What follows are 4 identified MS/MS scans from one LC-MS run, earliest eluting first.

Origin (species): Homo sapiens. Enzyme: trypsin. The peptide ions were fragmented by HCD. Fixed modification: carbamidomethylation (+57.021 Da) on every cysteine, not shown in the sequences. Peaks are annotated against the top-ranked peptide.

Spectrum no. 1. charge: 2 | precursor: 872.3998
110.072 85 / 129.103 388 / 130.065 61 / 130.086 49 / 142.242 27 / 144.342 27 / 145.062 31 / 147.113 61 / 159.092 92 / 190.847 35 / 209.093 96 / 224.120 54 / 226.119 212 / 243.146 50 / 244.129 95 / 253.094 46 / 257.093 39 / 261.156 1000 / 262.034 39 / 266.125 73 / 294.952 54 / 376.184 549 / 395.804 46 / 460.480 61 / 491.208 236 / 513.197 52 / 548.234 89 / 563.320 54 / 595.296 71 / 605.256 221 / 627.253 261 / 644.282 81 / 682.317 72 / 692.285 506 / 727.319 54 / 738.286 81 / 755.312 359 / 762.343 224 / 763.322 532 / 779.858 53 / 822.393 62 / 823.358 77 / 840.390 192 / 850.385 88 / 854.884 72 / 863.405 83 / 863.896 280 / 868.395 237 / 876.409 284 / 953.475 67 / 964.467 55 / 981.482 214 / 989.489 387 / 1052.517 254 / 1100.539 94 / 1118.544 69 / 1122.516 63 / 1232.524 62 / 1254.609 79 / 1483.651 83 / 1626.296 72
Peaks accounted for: y1 +K 147.113 | y2 +N 261.156 | y3 +D 376.184 | y4 +N[Deamidated] 491.208 | y5 +G 548.234 | y6 +G 605.256 | y7 +S 692.285 | y8 +A 763.322 | y9 +L 876.409 | y10 +L 989.489 | y12 +HQ 1254.609 | b5 627.253 | b6 +Q 755.312 | b7 +L 868.395 | b8 +L 981.482 | b9 +A 1052.517 | b14 1483.651 | y1-H2O 129.103 | y1-NH3 130.086 | y2-H2O 243.146 | y2-NH3 244.129 | b6-NH3 738.286 | b7-H2O 850.385 | b10-NH3 1122.516 | a6 727.319 | precursor-H2O++ 863.405 | precursor-NH3++ 863.896 | SG internal 145.062 | DH internal 253.094 | HQ internal 266.125 | immonium H 110.072 | immonium W 159.092
Peptide: WSTDHQLLASGGN[Deamidated]DNK
Conf.: 0.99

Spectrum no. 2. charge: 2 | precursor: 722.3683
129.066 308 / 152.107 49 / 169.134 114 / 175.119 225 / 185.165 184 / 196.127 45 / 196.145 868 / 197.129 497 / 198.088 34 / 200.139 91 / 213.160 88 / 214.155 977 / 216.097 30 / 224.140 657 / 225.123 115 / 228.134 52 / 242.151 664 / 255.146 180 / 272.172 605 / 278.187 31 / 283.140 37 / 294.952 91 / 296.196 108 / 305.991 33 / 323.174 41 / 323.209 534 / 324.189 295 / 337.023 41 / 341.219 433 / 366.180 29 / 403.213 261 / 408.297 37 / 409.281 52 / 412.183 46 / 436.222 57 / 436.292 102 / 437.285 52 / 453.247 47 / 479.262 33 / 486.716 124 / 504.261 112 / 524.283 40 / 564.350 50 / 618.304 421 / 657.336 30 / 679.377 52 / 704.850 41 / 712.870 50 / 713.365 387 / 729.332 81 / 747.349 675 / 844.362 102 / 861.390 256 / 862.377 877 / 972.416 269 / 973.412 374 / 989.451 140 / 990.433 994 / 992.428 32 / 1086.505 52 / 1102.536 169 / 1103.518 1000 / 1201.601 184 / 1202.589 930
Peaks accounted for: y1 +R 175.119 | y2 +P 272.172 | y3 +M 403.213 | y4 +T 504.261 | y5 +N 618.304 | y6 +E 747.349 | y7 +N[Deamidated] 862.377 | y8 +Q 990.433 | y9 +I 1103.518 | y10 +V 1202.589 | b2 +QI 242.151 | b3 +V 341.219 | y2-NH3 255.146 | y6-H2O 729.332 | y7-H2O 844.362 | y8-H2O 972.416 | y8-NH3 973.412 | y8-H2O++ 486.716 | b2-H2O 224.140 | b2-NH3 225.123 | b3-H2O 323.209 | b3-NH3 324.189 | b4-H2O 436.292 | b5-H2O 564.350 | b6-H2O 679.377 | a2 214.155 | precursor-H2O++ 713.365 | IV-CO internal 185.165 | NT-H2O internal 198.088 | IV internal 213.160 | NT internal 216.097
Peptide: QIVIQN[Deamidated]ENTMPR
Conf.: 0.95

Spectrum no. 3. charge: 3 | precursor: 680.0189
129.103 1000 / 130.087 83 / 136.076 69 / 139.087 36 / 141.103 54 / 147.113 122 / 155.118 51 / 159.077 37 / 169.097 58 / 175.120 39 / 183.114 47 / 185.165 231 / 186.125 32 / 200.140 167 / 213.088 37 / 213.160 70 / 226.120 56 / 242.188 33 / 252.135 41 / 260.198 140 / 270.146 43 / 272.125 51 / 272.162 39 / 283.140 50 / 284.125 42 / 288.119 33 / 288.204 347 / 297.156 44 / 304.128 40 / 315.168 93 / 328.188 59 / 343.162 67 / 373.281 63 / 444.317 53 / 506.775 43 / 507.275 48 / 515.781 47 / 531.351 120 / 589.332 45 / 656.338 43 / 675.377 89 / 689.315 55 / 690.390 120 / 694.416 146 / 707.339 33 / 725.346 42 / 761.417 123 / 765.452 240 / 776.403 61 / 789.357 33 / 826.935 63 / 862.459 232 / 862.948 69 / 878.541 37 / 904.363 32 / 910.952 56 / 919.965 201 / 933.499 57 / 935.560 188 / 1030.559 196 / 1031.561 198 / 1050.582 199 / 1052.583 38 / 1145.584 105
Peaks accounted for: y1 +K 147.113 | y2 +L 260.198 | y3 +L 373.281 | y4 +A 444.317 | y5 +S 531.351 | y6 +Y 694.416 | y7 +A 765.452 | y8 +L 878.541 | y9 +G 935.560 | y10 +D 1050.582 | y13++ +NGK 675.377 | y15++ +SD 776.403 | y16++ +T 826.935 | y17++ +A 862.459 | y18++ +D 919.965 | b2 +AK 200.140 | b3 +D 315.168 | b7 689.315 | y1-H2O 129.103 | y1-NH3 130.087 | y2-H2O 242.188 | y18-H2O++ 910.952 | b2-NH3 183.114 | b3-H2O 297.156 | b16-NH3++ 789.357 | SA internal 159.077 | GK internal 186.125 | SAL internal 272.162 | DAT internal 288.119 | immonium Y 136.076
Peptide: AKDATSDNGKDGLAYSALLK
Conf.: 0.99

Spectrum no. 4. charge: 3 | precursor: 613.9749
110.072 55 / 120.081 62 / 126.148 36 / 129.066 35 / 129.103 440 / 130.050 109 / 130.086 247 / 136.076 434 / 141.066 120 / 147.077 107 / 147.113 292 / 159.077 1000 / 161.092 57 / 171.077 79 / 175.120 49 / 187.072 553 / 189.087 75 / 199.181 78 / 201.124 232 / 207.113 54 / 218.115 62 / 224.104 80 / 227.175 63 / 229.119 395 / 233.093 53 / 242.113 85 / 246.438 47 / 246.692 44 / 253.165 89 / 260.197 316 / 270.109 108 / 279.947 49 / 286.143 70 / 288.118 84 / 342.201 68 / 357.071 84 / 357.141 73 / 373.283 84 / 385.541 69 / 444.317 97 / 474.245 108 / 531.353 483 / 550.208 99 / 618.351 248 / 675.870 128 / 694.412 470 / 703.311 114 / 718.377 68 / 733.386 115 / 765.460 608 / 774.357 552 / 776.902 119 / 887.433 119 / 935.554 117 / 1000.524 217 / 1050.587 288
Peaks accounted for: y1 +K 147.113 | y2 +L 260.197 | y3 +L 373.283 | y4 +A 444.317 | y5 +S 531.353 | y6 +Y 694.412 | y7 +A 765.460 | y9 +GL 935.554 | y10 +D 1050.587 | y12++ +GK 618.351 | y13++ +N[Deamidated] 675.870 | y14++ +D 733.386 | y15++ +S 776.902 | b2 +DA 187.072 | b3 +T 288.118 | y1-H2O 129.103 | y1-NH3 130.086 | b3-H2O 270.109 | b4-H2O 357.141 | a2 159.077 | TS-CO internal 161.092 | TS-H2O internal 171.077 | TS internal 189.087 | LL-CO internal 199.181 | LL internal 227.175 | DGL internal 286.143 | immonium Y 136.076
Peptide: DATSDN[Deamidated]GKDGLAYSALLK
Conf.: 0.90